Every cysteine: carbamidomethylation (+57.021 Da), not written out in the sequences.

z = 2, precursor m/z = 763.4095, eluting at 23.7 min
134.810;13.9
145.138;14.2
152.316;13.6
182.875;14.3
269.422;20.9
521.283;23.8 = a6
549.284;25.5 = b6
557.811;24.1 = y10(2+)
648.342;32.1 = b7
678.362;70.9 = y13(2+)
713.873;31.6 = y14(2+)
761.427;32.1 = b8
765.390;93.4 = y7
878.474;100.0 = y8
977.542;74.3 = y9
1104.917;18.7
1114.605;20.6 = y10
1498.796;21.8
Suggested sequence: VAGPSHVLPTYGTAR
Probability: 0.90
PTMs: none; Calculated mass: 1524.8049 Da; Error: -0.3 ppm; Species: Ferrimicrobium acidiphilum; Neutral mass: 1524.804 Da

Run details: Sample organism: Ferrimicrobium acidiphilum DSM 19497. Conditions of this sample: strain: DSM 19497; material: cells. Digest: trypsin. Acquired on Orbitrap Fusion with HCD.